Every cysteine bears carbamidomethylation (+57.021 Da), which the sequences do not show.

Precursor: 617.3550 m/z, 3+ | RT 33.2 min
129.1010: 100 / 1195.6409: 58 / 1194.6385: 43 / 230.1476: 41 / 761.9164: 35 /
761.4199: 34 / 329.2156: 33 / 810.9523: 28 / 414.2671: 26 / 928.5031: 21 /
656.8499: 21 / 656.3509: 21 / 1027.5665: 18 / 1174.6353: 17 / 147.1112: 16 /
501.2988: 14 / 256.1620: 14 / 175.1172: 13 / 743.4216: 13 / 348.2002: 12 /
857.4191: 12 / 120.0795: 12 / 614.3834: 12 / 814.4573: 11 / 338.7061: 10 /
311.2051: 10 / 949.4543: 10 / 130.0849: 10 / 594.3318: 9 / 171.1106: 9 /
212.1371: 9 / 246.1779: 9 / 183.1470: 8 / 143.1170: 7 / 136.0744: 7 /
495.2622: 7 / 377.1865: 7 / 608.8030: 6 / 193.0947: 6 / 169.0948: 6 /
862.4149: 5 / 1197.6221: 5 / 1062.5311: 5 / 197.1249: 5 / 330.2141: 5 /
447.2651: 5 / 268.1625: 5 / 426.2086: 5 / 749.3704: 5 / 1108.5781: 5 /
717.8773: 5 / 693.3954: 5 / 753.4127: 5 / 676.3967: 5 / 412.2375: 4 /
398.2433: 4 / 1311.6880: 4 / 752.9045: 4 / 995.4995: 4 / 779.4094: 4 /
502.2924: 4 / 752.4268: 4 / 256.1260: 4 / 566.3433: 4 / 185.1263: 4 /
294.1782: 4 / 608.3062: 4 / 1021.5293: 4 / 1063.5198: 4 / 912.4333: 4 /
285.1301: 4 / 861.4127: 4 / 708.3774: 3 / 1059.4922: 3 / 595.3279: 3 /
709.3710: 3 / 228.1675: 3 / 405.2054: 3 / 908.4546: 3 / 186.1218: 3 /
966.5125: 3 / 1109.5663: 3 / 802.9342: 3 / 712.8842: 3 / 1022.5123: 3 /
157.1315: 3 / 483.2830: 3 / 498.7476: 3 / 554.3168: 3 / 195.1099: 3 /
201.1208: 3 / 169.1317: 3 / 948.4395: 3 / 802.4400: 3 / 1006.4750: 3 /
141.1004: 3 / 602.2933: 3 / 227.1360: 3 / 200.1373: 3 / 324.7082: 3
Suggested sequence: TKVPLHFINAEVSPAVK
Chance of being right: 0.99
Modifications: none
Calculated mass: 1849.0462 Da
Precursor error: -1.6 ppm
Matched intensity: 53%
Backbone bonds with an ion: 10 of 16
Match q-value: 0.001
Specificity: one end was not made by the enzyme
Order taken from the database: T1-K2, I8-V12, P14-A15
Ion assignments:
mz,ion
120.0795,Imm-F
129.1010,y1-H2O
130.0849,y1-NH3
147.1112,y1
212.1371,b2-H2O
228.1675,y2-H2O
230.1476,b2
246.1779,y2
256.1260,int. SPA
268.1625,int. PAV
311.2051,b3-H2O
329.2156,b3
338.7061,b6^2
348.2002,int. PLH
412.2375,b7^2
414.2671,y4
447.2651,int. VPLH
483.2830,y5-H2O
501.2988,y5
656.3509,y12^2
656.8499,y12^2 isotope
712.8842,y13^2
752.9045,y14-NH3^2
753.4127,y14-NH3^2 isotope
761.4199,y14^2
761.9164,y14^2 isotope
802.4400,y15-NH3^2
802.9342,b15^2
810.9523,y15^2
1027.5665,y10
1174.6353,y11
1311.6880,y12

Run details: Cleavage enzyme: trypsin. Recorded with HCD fragmentation (instrument: Orbitrap Exploris 480).